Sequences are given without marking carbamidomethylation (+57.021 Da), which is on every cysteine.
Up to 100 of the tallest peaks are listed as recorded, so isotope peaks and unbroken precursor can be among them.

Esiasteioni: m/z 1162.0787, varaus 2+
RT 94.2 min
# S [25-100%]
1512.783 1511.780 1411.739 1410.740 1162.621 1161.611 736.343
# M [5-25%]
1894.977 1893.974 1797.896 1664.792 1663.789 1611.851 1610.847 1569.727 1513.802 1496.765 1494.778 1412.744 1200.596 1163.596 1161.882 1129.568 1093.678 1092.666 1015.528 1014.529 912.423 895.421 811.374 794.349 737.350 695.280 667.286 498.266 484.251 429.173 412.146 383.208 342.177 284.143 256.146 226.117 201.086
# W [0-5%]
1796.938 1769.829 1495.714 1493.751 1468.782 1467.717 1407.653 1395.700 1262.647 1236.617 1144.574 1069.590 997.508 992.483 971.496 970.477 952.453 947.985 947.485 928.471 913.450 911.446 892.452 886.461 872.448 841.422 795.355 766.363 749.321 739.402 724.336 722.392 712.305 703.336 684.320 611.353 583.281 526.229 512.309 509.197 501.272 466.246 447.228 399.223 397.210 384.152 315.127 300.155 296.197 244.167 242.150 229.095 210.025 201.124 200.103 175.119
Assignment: AENNPWVTPIADQFQLGVSHV via the M+1 peak
Certainty: probable
Other candidates: none
Modifications: none; Intensity explained: 56%; Backbone bonds with an ion: 15 of 20; Precursor neutral mass: 2322.143 Da (M+1 peak); Order not fixed by the main ion series: A1-E2, P9-I10, G17-V18, S19-V21
Peak annotations:
m/z 1410.740: y13
m/z 1511.780: y14
m/z 1411.739: y13 isotope
m/z 1512.783: y14 isotope
m/z 1610.847: y15
m/z 1412.744: y13 2nd isotope
m/z 1014.529: y9
m/z 383.208: internal-PWV
m/z 1611.851: y15 isotope
m/z 1894.977: y17 isotope
m/z 794.349: b7-NH3
m/z 498.266: y5
m/z 484.251: internal-PWVT
m/z 1200.596: y11
m/z 429.173: b4
m/z 695.280: b6-NH3
m/z 811.374: b7
m/z 1893.974: y17
m/z 912.423: b8
m/z 1129.568: y10
m/z 342.177: y3
m/z 1015.528: y9 isotope
m/z 1494.778: y14-NH3
m/z 412.146: b4-NH3
m/z 201.086: b2
m/z 712.305: b6
m/z 886.461: y8
m/z 722.392: y7-NH3
m/z 509.197: b5-NH3
m/z 997.508: y9-NH3
m/z 1796.938: y16
m/z 300.155: internal-IAD
m/z 947.485: y17²⁺
m/z 611.353: y6
m/z 1493.751: y14-H2O
m/z 739.402: y7
m/z 526.229: b5
m/z 201.124: internal-VT
m/z 315.127: b3
m/z 795.355: b7-NH3 isotope
m/z 242.150: internal-QL
m/z 947.985: y17²⁺ isotope
m/z 397.210: internal-PIAD

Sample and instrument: The material is from Homo sapiens. The sample: material: lung tissue; clinical group: lung adenocarcinoma tumor; method: nanoLC-MS/MS, Q Exactive Plus, data-dependent, label-free. How were the ions fragmented? By HCD.